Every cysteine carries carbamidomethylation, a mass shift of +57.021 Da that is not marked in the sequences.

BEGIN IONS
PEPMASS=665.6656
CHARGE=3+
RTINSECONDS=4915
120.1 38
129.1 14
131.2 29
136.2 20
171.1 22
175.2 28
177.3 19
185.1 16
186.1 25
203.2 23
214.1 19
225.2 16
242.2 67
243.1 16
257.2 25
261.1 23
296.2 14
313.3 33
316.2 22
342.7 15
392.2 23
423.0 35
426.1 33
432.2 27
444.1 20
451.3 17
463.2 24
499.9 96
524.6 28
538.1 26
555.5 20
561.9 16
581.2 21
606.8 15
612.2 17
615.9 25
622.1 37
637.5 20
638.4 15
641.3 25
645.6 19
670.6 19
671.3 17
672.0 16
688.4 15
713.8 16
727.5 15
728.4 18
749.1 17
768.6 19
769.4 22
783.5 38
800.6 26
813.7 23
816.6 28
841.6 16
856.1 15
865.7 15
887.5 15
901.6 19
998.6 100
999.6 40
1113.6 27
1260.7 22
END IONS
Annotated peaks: 998.6 (y8), 499.9 (y8²⁺), 242.2 (b2), 999.6 (y8 iso1), 783.5 (y6-NH3), 120.1 (immonium F), 622.1 (y10-H2O²⁺ or y15-H2O³⁺), 313.3 (b3), 175.2 (y1), 1113.6 (y9), 800.6 (y6), 257.2 (y2-NH3), 1260.7 (y10), 136.2 (immonium Y), 637.5 (y5), 768.6 (y12²⁺), 901.6 (y7), 451.3 (y7²⁺), 225.2 (b2-NH3), 561.9 (y13³⁺), 688.4 (y11²⁺), 727.5 (b12-H2O²⁺), 296.2 (b3-NH3)
Hits: {"LQAFCDFDPTYLHLVR": 0.99}
PTMs: only the fixed ones
Molecular formula: C92H135N23O25S
Calculated monoisotopic mass: 1993.9720 Da
Precursor error: +1.5 ppm
Bonds covered: 11 of 15
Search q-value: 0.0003
Observed mass: 1993.975 Da
Stretches of unproven order: L1-Q2, L12-V15

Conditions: Sample origin: Methylorubrum extorquens PA1. Experimental condition: strain: PA1; material: bacterial cells. The protease used was trypsin. The spectra come from Orbitrap Fusion, and fragmentation was by HCD. Fragment m/z values are accurate only to about 0.5.